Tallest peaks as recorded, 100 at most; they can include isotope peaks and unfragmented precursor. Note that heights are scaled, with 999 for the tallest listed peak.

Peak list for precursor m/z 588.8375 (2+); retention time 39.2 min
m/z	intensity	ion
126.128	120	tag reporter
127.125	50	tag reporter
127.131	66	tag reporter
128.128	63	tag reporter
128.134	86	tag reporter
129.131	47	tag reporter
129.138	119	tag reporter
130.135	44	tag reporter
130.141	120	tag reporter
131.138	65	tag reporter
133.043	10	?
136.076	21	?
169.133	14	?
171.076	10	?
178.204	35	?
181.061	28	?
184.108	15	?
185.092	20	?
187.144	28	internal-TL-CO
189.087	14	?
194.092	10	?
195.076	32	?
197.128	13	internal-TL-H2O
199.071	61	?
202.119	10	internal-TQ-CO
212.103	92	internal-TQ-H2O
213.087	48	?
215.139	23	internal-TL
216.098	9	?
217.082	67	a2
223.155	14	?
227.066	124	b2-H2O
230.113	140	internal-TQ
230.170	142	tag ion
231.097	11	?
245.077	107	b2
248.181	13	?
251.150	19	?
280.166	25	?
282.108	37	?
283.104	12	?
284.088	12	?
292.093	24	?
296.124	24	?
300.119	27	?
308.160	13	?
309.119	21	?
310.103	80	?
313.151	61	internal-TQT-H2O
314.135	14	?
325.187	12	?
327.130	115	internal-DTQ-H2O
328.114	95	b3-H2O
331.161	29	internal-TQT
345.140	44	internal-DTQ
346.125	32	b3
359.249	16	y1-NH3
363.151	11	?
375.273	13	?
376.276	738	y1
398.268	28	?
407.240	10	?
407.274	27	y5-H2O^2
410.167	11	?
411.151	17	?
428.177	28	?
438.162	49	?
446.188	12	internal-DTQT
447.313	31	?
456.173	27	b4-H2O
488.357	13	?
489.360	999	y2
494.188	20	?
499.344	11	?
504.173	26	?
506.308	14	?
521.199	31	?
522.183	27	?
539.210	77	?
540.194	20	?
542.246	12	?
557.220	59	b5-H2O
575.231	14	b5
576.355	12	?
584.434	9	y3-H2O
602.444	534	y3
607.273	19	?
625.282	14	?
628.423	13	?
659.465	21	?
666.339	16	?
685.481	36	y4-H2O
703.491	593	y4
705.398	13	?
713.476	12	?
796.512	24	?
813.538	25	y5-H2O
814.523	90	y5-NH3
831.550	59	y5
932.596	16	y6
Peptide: EDTQTLLK(tmt), confident
Explained intensity: 80% | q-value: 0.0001 | Observed mass: 1175.660 Da

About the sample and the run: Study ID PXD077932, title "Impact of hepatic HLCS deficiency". This one is from Mus musculus. Experimental condition: run type: fraction series; material: liver; genotype: Hlcs floxed; time: 24 h fasted; tmt mix: eGFP-injected control and iCre-injected Hlcs liver knockout; fraction: 10. Digested with trypsin. Mass spectrometer: Orbitrap Fusion Lumos. Fragmentation method: HCD.